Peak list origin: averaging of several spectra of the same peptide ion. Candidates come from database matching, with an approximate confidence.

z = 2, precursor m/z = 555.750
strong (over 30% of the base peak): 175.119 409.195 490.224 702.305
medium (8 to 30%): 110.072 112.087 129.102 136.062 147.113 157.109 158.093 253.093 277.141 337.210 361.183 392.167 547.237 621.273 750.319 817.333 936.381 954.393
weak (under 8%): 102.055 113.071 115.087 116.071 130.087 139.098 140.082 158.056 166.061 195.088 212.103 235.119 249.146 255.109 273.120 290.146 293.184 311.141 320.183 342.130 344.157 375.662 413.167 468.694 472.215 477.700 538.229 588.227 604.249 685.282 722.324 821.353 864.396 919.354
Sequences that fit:
1. RHDPDEADR (99%)
PTMs: none
Molecular formula: C43H67N17O18
Matched intensity: 83%
Taxon: Escherichia coli
Ions assigned:
175.119 → y1
290.146 → y2
361.183 → y3
490.224 → y4
702.305 → y6
817.333 → y7
954.393 → y8
477.700 → y8(2+)
409.195 → b3
621.273 → b5
311.141 → b5(2+)
750.319 → b6
375.662 → b6(2+)
821.353 → b7
936.381 → b8
468.694 → b8(2+)
157.109 → y1-H2O
158.093 → y1-NH3
273.120 → y2-NH3
344.157 → y3-NH3
472.215 → y4-H2O
588.227 → y5-NH3
685.282 → y6-NH3
277.141 → b2-NH3
392.167 → b3-NH3
604.249 → b5-NH3
919.354 → b8-NH3
722.324 → a6
547.237 → prec-NH3(2+)
253.093 → internal HD
342.130 → internal PDE
413.167 → internal PDEA
102.055 → immonium E
110.072 → immonium H
112.087 → immonium R-NH3

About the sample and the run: This one is from Escherichia coli. Fragmentation | HCD.